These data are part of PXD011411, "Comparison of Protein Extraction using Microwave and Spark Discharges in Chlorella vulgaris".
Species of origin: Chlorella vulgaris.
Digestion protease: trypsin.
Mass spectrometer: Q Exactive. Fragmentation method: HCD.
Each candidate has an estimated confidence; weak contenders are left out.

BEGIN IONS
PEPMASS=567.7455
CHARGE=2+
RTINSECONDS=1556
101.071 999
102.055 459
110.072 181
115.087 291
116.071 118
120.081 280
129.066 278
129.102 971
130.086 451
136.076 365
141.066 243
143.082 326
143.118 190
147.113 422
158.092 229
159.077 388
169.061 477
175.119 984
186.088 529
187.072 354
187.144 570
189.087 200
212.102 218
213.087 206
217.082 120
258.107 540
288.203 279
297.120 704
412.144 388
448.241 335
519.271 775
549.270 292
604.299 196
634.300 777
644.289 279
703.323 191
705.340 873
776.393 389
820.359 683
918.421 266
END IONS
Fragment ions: 175.119 y1, 288.203 y2, 448.241 y3, 519.271 y4, 634.300 y5, 705.340 y6, 820.359 y7, 187.072 b2, 158.092 y1-NH3, 169.061 b2-H2O, 297.120 b3-H2O, 412.144 b4-H2O, 102.055 a1, 159.077 a2, 186.088 int. GQ, 258.107 int. ADA, 101.071 Q immonium
Candidate peptides: {"EGQDADAC[Carbamidomethyl]LR": "99%"}
PTMs: carbamidomethylation on C8
Calculated mass: 1133.4771 Da
Mass error: -0.6 ppm
Share of listed intensity explained: 58%
Backbone bonds with an ion: 8 of 9
Observed mass: 1133.476 Da